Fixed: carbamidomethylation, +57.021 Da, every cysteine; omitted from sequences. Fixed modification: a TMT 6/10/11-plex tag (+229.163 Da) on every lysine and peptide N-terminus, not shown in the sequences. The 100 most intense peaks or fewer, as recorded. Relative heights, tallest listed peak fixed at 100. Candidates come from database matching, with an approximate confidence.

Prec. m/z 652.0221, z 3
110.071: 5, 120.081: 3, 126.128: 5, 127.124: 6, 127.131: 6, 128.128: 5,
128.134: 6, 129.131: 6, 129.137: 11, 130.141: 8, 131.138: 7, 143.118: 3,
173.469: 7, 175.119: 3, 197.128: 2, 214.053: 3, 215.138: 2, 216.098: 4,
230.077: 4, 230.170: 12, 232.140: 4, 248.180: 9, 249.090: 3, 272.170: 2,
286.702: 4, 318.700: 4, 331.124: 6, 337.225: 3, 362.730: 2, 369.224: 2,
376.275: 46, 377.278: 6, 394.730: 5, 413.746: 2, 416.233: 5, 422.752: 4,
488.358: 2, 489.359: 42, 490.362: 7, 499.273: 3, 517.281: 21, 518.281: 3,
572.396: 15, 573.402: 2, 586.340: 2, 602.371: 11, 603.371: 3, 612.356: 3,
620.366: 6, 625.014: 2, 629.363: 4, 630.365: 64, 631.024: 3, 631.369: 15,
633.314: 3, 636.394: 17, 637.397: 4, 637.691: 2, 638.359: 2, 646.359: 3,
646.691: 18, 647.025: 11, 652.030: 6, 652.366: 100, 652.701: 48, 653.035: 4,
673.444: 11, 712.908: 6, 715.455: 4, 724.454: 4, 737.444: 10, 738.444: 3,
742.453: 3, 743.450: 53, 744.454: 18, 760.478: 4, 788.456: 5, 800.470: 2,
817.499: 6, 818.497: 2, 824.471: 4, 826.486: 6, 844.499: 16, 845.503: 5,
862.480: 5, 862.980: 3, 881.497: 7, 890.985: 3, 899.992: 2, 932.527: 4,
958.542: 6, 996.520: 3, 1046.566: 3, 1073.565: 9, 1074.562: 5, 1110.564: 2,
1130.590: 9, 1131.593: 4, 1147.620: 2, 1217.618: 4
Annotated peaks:
376.275 y1 +K
489.359 y2 +L
636.394 y3 +M(+15.99)
318.700 y3²⁺
737.444 y4 +T
369.224 y4²⁺
824.471 y5 +S
881.497 y6 +G
996.520 y7 +D
1110.564 y8 +N
416.233 b2 +GE
517.281 b3 +T
630.365 b4 +I
743.450 b5 +I
844.499 b6 +T
958.542 b7 +N
1073.565 b8 +D
1130.590 b9 +G
1217.618 b10 +S
572.396 y3-CH4SO
286.702 y3-CH4SO²⁺
673.444 y4-CH4SO
337.225 y4-CH4SO²⁺
760.478 y5-CH4SO
817.499 y6-CH4SO
932.527 y7-CH4SO
1046.566 y8-CH4SO
1147.620 y9-CH4SO
499.273 b3-H2O
612.356 b4-H2O
826.486 b6-H2O
602.371 a4
715.455 a5
197.128 int(TI-H2O)
215.138 int(TI)
216.098 int(TN)
230.077 int(ND)
249.090 int(TM(+15.99))
331.124 int(TND)
230.170 intact tag
126.128 reporter ion
127.124 reporter ion
127.131 reporter ion
128.128 reporter ion
128.134 reporter ion
129.131 reporter ion
129.137 reporter ion
130.141 reporter ion
131.138 reporter ion
377.278 y1 isotope
490.362 y2 isotope
518.281 b3 isotope
573.402 y3-CH4SO isotope
603.371 a4 isotope
631.369 b4 isotope
637.397 y3 isotope
738.444 y4 isotope
744.454 b5 isotope
818.497 y6-CH4SO isotope
845.503 b6 isotope
1074.562 b8 isotope
1131.593 b9 isotope
Interpretation: GETIITNDGSTM(+15.99)LK - confident
Monoisotopic mass: 1953.0494 Da | Precursor mass error: -2.5 ppm | Backbone bonds with an ion: 12 of 13 | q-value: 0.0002 | Source protein: T-complex protein 1 subunit delta (CTHT_0054460, G0SBR0) | Protein positions: 82-95 | Taxon: Chaetomium thermophilum | Stretches of unproven order: G1-E2

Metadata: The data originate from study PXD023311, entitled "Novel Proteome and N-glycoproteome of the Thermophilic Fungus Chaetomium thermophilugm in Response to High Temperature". This sample is of Thermochaetoides thermophila origin. Conditions of this sample: strain: CGMCC 3.17990; material: mycelium; medium: CCM medium; time: 3 days growth; temperature: 30, 50 and 55 °C mixed in one TMT set; fraction: 15. Proteins were cut into peptides with trypsin. Instrument: Q Exactive Plus (fragmentation by HCD).